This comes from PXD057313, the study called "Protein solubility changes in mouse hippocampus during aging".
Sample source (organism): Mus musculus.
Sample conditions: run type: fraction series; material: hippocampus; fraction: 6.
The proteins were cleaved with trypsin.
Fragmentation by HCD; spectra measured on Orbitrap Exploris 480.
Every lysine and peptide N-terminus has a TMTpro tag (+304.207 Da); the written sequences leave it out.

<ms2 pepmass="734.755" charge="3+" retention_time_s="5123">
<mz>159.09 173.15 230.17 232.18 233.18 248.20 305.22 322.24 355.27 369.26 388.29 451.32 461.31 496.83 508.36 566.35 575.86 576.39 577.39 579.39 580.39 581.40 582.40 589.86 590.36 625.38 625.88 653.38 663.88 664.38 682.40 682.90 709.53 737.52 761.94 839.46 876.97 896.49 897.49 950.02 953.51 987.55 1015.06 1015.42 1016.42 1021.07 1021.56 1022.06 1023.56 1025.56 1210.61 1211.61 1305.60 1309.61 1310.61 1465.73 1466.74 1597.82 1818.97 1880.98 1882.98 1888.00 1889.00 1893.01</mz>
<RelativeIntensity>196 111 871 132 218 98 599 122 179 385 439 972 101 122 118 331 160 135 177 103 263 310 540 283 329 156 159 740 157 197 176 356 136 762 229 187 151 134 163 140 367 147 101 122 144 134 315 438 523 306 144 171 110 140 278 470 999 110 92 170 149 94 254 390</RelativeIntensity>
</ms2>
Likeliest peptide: KPSAGEAGGWSDK
Estimated confidence: 99%
Theoretical neutral mass: 2201.2262 Da; Bond coverage: 10 of 12; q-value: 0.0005; Organism: Mus musculus; Neutral mass: 2201.243 Da
Annotated peaks: y1 (451.32), y2 (566.35), y3 (653.38), y4 (839.46), y5 (896.49), y6 (953.51), y9 (1210.61), y12 (1465.73), b1 (737.52), b1++ (369.26), b3++ (461.31), b4++ (496.83), b6++ (589.86), b7++ (625.38), b9++ (682.40), a1 (709.53), W immonium (159.09), tag ion (305.22), b6++ isotope (590.36), b7++ isotope (625.88), y9 isotope (1211.61)